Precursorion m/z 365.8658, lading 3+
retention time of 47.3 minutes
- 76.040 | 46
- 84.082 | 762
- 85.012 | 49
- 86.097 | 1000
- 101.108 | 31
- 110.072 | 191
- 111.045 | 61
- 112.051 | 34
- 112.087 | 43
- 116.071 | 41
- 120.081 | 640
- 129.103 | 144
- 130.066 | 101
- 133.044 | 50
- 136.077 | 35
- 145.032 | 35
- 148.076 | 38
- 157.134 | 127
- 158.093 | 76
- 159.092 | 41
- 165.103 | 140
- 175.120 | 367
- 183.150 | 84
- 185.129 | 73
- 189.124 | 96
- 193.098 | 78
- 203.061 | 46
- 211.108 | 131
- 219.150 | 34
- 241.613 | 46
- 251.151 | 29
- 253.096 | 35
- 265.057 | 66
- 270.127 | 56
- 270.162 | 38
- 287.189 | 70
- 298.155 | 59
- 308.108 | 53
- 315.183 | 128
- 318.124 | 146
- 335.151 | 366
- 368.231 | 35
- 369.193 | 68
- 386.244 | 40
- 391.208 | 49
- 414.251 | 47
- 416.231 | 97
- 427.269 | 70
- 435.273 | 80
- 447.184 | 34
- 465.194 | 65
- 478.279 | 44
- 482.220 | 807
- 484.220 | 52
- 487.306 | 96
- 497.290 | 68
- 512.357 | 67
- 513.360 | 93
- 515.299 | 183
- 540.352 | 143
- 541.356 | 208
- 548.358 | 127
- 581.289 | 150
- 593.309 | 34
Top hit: KWTVVFC[+57.0215]R (99%)
Elemental formula: C51H78N14O11S
Explained intensity: 53%
Backbone bonds with an ion: 6 of 7
Protein match: Nitrite oxidoreductase subunit C (nrxC, Q1PZD4)
Location: 262-269
Interpreted peaks: imm K-NH3 (84.08); a1 (101.11); imm R-NH3 (112.09); imm F (120.08); imm C(cam) (133.04); b2++ (158.09); imm W (159.09); y1 (175.12); y3++ (241.61); a2 (287.19); b2-NH3 (298.16); int FC[+57.0215] (308.11); b2 (315.18); y2-NH3 (318.12); y2 (335.15); y6++ (391.21); b3 (416.23); y3-NH3 (465.19); y3 (482.22); a4 (487.31); b4-H2O (497.29); b4 (515.30); y4 (581.29)

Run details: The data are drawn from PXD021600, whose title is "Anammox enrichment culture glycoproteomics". The study's record names Candidatus Kuenenia stuttgartensis and Candidatus Brocadia sapporoensis. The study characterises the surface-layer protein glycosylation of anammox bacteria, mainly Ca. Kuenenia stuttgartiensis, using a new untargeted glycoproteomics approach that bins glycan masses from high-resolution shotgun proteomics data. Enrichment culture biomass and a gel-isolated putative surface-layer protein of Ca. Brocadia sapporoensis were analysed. Conditions of this sample: material: enrichment culture biomass. Digestion: trypsin. Precursors were fragmented using HCD; instrument: Q Exactive.